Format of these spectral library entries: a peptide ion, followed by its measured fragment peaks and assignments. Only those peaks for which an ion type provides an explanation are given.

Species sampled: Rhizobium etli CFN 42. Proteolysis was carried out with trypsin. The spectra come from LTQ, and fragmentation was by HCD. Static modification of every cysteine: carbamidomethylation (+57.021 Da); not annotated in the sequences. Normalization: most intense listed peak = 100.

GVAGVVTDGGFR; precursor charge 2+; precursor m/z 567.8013
#1 129.103=31 = a2
#2 157.098=20 = b2
#3 175.120=26 = y1
#4 228.135=20 = b3
#5 257.162=5 = a4
#6 285.157=21 = b4
#7 356.231=23 = a5
#8 384.226=14 = b5
#9 436.233=26 = y4
#10 551.259=12 = y5
#11 652.308=55 = y6
#12 751.377=100 = y7
#13 850.446=14 = y8
#14 907.468=40 = y9
#15 978.505=31 = y10
Certainty: secure